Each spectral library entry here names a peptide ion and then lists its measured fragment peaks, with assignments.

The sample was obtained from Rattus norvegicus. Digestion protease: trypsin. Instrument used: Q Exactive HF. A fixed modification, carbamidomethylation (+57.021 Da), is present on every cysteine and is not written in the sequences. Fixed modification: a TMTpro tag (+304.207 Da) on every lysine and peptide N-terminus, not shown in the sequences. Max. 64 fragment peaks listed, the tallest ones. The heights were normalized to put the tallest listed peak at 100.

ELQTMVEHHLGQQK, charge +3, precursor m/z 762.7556
<peaks>
    2286.253:100 = precursor
    2268.234:15
    2155.118:5
    2130.129:43
    2126.117:78
    2111.102:18
    2108.095:16
    2056.086:6
    1982.044:7
    1973.003:9
    1964.979:7
    1853.002:6 = y13
    1835.936:9 = b13
    1723.901:5
    1611.861:5 = y11
    1579.822:9 = b11
    1522.801:16 = b10
    1494.812:7 = a10
    1409.717:40 = b9
    1381.721:31 = a9
    1365.727:7
    1364.679:6
    1362.665:4
    1280.703:7 = y8
    1272.658:57 = b8
    1249.580:6
    1244.663:19 = a8
    1151.660:24 = y7
    1135.599:72 = b7
    1112.520:4
    1107.605:4 = a7
    1014.601:53 = y6
    1006.556:32 = b6
    978.564:3 = a6
    907.487:32 = b5
    889.476:11 = b5-H2O
    879.490:4 = a5
    877.542:53 = y5
    858.476:4
    854.945:4
    854.458:10
    801.399:12
    776.448:29 = b4
    764.458:79 = y4
    758.437:11 = b4-H2O
    747.433:4 = y4-NH3
    707.438:8 = y3
    690.411:4 = y3-NH3
    675.400:18 = b3
    634.373:11
    579.378:16 = y2
    562.353:5 = y2-NH3
    547.341:10 = b2
    451.320:20 = y1
    434.257:16 = b1
    388.288:5
    305.214:8 = tag ion
    275.125:6 = int HH
    251.150:9 = int HL
    247.130:3 = int HH-CO
    233.180:6
    230.170:7
    223.155:6 = int HL-CO
    110.071:76 = imm(H)
</peaks>
Reliability: almost certain, 99%

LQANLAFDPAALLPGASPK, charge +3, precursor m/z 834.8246
<peaks>
    2503.381:26
    2347.263:16
    2343.252:21
    1946.040:4
    1695.906:7
    1582.821:34
    1426.698:4
    1422.688:7
    1416.781:8 = b11
    1374.668:6
    1357.647:4
    1345.746:5 = b10
    1274.706:20 = b9
    1273.620:10
    1177.654:72 = b8
    1160.631:6 = b8-NH3
    1160.536:13
    1106.656:4
    1062.627:28 = b7
    1046.493:10
    993.568:6
    973.594:4 = y7
    943.556:4
    931.467:11
    915.558:56 = b6
    881.546:4
    860.516:100 = y6
    860.432:14
    844.521:46 = b5
    842.506:5 = y6-H2O
    816.526:5 = a5
    808.489:19
    794.513:4
    763.463:14 = y5
    731.437:34 = b4
    713.361:8
    711.437:6
    706.442:5 = y4
    695.445:14
    676.432:11
    635.405:14 = y3
    617.394:8 = b3
    564.404:10
    558.357:8
    548.373:49 = y2
    546.358:6 = b2
    451.320:31 = y1
    418.298:6 = b1
    388.288:4
    355.161:4 = int DPAA
    353.218:4 = int PAAL
    348.257:5
    323.225:5
    313.151:5 = int PGAS
    305.215:8 = tag ion
    284.124:7 = int DPA
    240.134:17 = int PAA
    230.170:6
    226.119:4 = int PGA
    169.097:11 = int PA
    155.082:7 = int PG
    141.102:5 = int PA-CO
    136.076:4
    120.081:18 = imm(F)
</peaks>
Reliability: almost certain, 99%

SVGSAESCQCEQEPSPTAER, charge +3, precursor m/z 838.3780
<peaks>
    2986.406:2
    1756.743:4 = b13
    1499.642:4 = b11
    1431.617:4 = y12
    1414.590:3 = y12-NH3
    1413.606:2 = y12-H2O
    1370.599:8 = b10
    1303.558:16 = y11
    1286.533:3 = y11-NH3
    1279.590:2
    1210.568:13 = b9
    1192.557:3 = b9-H2O
    1182.574:3 = a9
    1143.527:13 = y10
    1125.514:4 = y10-H2O
    1099.538:3
    1082.510:12 = b8
    1064.499:6 = b8-H2O
    1054.515:5 = a8
    1014.484:15 = y9
    997.458:7 = y9-NH3
    991.502:3
    922.479:21 = b7
    904.469:9 = b7-H2O
    894.484:2 = a7
    886.425:21 = y8
    868.414:5 = y8-H2O
    835.447:42 = b6
    817.438:2 = b6-H2O
    807.453:4 = a6
    757.383:100 = y7
    740.356:3 = y7-NH3
    739.373:3 = y7-H2O
    706.405:24 = b5
    688.395:7 = b5-H2O
    678.410:3 = a5
    660.331:6 = y6
    635.368:15 = b4
    617.357:6 = b4-H2O
    573.299:21 = y5
    556.272:3 = y5-NH3
    548.336:6 = b3
    491.314:7 = b2
    418.139:5 = int QCE
    400.128:2 = int QCE-H2O
    392.246:6 = b1
    376.128:3 = int SCQ
    375.198:5 = y3
    323.225:2
    304.161:4 = y2
    290.080:4 = int CE
    289.096:7 = int CQ
    272.070:3 = int CE-H2O
    262.085:2 = int CE-CO
    258.108:5 = int EQ
    248.070:4 = int SC
    241.082:2
    240.098:4 = int EQ-H2O
    201.087:2 = int AE
    199.071:2
    198.087:2
    185.092:2 = int PS
    178.064:3
    175.119:8 = y1
</peaks>
Reliability: almost certain, 99%

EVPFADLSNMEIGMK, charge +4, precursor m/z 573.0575
<peaks>
    1716.040:2
    1555.896:5
    1408.711:7 = b10
    1277.671:2 = b9
    1259.657:2 = b9-H2O
    1163.628:6 = b8
    1145.617:3 = b8-H2O
    1144.542:7
    1108.679:3
    1076.595:7 = b7
    995.596:6
    963.511:46 = b6
    962.508:2
    881.509:4 = y5
    863.497:2 = y5-H2O
    848.484:17 = b5
    796.500:2
    777.447:26 = b4
    776.445:2
    752.466:16 = y4
    749.452:5 = a4
    745.351:2
    659.441:2
    639.382:56 = y3
    638.380:4
    630.378:15 = b3
    620.361:3
    613.299:2
    582.360:16 = y2
    544.276:2 = int PFADL
    533.325:100 = b2
    532.323:6
    505.330:7 = a2
    462.165:2 = int SNME
    451.320:42 = y1
    450.317:3
    434.257:30 = b1
    433.254:2
    431.193:17 = int PFAD
    406.262:2 = a1
    388.288:3
    375.133:2 = int NME
    369.177:2
    348.257:4
    333.123:2 = int SNM
    316.166:3 = int PFA
    305.215:5 = tag ion
    298.140:5
    261.090:4 = int ME
    246.091:2 = int NM
    245.128:4 = int PF
    233.180:2
    230.170:3
    229.118:2 = int DL
    217.134:5 = int PF-CO
    202.082:5 = int SN
    201.123:6 = int LS
    187.071:2 = int AD
    183.113:2 = int LS-H2O
    161.074:3
    159.092:2
    120.081:3 = imm(F)
    113.071:6
    110.071:2
</peaks>
Reliability: almost certain, 99%